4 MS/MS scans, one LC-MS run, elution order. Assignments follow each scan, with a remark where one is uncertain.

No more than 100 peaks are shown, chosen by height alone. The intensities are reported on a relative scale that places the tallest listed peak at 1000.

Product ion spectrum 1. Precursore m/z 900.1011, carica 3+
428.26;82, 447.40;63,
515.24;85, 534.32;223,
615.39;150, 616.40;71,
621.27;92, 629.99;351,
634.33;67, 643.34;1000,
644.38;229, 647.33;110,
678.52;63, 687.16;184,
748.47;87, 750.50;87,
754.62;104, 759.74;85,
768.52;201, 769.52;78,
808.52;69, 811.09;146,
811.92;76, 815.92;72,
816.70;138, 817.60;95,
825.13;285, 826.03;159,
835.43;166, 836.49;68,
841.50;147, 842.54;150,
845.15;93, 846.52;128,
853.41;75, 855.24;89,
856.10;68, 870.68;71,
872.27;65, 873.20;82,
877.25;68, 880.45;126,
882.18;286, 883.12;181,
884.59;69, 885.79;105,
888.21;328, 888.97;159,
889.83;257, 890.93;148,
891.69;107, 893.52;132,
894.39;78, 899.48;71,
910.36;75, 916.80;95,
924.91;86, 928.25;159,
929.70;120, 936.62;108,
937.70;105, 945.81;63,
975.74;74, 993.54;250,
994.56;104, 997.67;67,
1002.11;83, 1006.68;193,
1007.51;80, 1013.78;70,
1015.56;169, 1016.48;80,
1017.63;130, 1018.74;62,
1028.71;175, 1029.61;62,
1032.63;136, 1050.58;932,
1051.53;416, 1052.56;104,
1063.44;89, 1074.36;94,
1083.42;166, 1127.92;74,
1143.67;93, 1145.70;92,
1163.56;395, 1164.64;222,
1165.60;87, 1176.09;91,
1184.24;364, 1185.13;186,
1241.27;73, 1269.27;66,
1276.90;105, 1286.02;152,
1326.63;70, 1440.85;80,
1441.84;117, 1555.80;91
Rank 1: AREASGAPTSSKDNYLGGTSTISDNAK (prob. 0.99)
Error: -1.0 ppm
Peak assignments:
| m/z | ion |
|---|---|
| 428.26 | b4 |
| 447.40 | y4 |
| 515.24 | b5 |
| 534.32 | y5 |
| 615.39 | a7 |
| 629.99 | b13++ |
| 643.34 | b7 |
| 644.38 | b7 iso1 |
| 647.33 | y6 |
| 687.16 | b14++ |
| 748.47 | y7 |
| 768.52 | b15++ |
| 815.92 | b16-H2O++ |
| 825.13 | b16++ |
| 835.43 | y8 |
| 836.49 | y8 iso1 |
| 841.50 | b9 |
| 842.54 | y16++ |
| 853.41 | b17++ |
| 882.18 | b18++ |
| 929.70 | y18++ |
| 936.62 | y9 |
| 993.54 | y10 |
| 994.56 | y10 iso1 |
| 1015.56 | b11 |
| 1016.48 | b11 iso1 |
| 1017.63 | b21-H2O++ |
| 1028.71 | y20++ |
| 1050.58 | y11 |
| 1051.53 | y11 iso1 |
| 1143.67 | b12 |
| 1163.56 | y12 |
| 1164.64 | y12 iso1 |
| 1184.24 | b24++ |
| 1241.27 | b25++ |
| 1276.90 | b26++ |
| 1326.63 | y13 |
| 1440.85 | y14 |
| 1555.80 | y15 |

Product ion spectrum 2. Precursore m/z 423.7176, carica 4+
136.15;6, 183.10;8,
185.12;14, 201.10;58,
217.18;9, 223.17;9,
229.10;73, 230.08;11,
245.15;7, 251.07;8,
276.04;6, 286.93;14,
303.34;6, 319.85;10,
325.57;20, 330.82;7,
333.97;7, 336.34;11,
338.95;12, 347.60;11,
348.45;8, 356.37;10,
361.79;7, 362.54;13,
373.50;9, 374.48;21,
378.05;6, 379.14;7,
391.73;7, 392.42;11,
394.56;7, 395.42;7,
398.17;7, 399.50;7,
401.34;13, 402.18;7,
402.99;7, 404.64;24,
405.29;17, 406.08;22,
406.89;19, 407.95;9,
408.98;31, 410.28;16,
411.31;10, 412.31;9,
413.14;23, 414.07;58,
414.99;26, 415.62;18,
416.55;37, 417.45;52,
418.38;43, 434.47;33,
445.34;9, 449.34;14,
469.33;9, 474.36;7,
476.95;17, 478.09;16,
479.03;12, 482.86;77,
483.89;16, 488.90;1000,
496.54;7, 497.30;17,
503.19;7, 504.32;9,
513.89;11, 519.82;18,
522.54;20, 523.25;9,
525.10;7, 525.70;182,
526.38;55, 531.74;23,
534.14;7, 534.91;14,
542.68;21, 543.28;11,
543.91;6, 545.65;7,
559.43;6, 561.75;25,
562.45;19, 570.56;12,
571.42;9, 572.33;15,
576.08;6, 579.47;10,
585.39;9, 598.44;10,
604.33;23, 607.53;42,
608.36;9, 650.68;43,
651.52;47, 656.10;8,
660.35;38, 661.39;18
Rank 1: RNVDSSGNKSVLMER (prob. 0.75) or another sequence or form (prob. 0.25)
Peak assignments:
| m/z | ion |
|---|---|
| 488.90 | y8++ |
| 604.33 | y11++ |

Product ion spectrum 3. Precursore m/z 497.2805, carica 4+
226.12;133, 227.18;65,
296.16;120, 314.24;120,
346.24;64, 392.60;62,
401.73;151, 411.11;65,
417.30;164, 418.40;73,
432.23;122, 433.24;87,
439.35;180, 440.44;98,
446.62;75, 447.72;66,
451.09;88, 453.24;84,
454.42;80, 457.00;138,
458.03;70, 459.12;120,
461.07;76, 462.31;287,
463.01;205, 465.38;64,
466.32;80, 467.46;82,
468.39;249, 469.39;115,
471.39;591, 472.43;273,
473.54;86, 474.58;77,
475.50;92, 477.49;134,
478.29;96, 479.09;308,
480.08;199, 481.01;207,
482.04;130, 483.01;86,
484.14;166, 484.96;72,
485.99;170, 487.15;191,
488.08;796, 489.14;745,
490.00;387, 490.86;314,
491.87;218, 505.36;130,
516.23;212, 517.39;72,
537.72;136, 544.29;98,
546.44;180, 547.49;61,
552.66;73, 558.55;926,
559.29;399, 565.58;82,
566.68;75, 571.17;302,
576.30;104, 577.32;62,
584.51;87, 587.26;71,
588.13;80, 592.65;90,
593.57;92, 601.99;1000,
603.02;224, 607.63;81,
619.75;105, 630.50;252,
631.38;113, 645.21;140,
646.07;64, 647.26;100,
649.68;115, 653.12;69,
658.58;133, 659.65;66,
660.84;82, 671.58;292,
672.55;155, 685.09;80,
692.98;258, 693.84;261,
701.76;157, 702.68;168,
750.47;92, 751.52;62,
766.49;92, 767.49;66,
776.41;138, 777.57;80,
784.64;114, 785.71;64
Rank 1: PSEPRPSPEPQISIPVKK (prob. 0.90)
Error: -0.8 ppm
Peak assignments:
| m/z | ion |
|---|---|
| 314.24 | b3 |
| 411.11 | b4 |
| 471.39 | y4 |
| 505.36 | y9++ |
| 537.72 | b10++ |
| 558.55 | y15+++ |
| 584.51 | y5 |
| 601.99 | b11++ |
| 658.58 | b12++ |
| 671.58 | y6 |
| 672.55 | y6 iso1 |
| 784.64 | y7 |
| 785.71 | y7 iso1 |

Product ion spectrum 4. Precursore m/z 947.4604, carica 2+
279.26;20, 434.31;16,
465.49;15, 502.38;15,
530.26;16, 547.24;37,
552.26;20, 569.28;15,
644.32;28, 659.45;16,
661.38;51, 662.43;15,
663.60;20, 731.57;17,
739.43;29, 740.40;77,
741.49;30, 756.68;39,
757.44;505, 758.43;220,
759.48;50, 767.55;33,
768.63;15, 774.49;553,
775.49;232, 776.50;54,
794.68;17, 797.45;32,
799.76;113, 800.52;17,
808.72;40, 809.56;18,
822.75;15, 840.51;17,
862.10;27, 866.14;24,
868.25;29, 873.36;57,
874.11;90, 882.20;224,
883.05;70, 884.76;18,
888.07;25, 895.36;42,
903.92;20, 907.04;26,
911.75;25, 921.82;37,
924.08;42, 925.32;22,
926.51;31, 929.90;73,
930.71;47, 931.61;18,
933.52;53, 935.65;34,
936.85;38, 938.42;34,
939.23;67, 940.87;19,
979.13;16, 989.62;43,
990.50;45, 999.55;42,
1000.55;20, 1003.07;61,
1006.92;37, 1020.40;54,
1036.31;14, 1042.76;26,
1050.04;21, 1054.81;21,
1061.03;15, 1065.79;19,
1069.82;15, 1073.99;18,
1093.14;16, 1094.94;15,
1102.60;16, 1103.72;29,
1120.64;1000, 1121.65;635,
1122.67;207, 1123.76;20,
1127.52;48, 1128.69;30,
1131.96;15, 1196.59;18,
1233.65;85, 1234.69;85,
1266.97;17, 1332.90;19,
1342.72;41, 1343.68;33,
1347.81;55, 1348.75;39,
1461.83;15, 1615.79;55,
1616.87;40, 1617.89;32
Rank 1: DGNFLNIPQQSQSWFL (prob. 0.99)
Error: +0.3 ppm
Peak assignments:
| m/z | ion |
|---|---|
| 279.26 | y2 |
| 547.24 | b5 |
| 552.26 | y4 |
| 644.32 | b6-NH3 |
| 661.38 | b6 |
| 757.44 | b7-NH3 |
| 758.43 | b7-NH3 iso1 |
| 767.55 | y6 |
| 768.63 | y6 iso1 |
| 774.49 | b7 |
| 775.49 | b7 iso1 |
| 999.55 | b9 |
| 1000.55 | b9 iso1 |
| 1120.64 | y9 |
| 1121.65 | y9 iso1 |
| 1127.52 | b10 |
| 1128.69 | b10 iso1 |
| 1233.65 | y10 |
| 1342.72 | b12 |
| 1343.68 | b12 iso1 |
| 1347.81 | y11 |
| 1348.75 | y11 iso1 |
| 1615.79 | b14 |
| 1616.87 | b14 iso1 |

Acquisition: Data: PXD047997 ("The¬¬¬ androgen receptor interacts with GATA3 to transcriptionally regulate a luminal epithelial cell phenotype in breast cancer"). Organism: Homo sapiens. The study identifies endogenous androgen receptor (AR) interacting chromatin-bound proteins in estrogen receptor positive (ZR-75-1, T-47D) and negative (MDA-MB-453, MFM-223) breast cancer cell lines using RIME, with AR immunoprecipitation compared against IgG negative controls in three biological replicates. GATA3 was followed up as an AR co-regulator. Experimental condition: material: breast cancer cell line chromatin; extract: chromatin immunoprecipitation (RIME). Digest: trypsin. The instrument in this experiment was LTQ Orbitrap Velos; ions were fragmented by CID. Fragment tolerance: 0.5 m/z.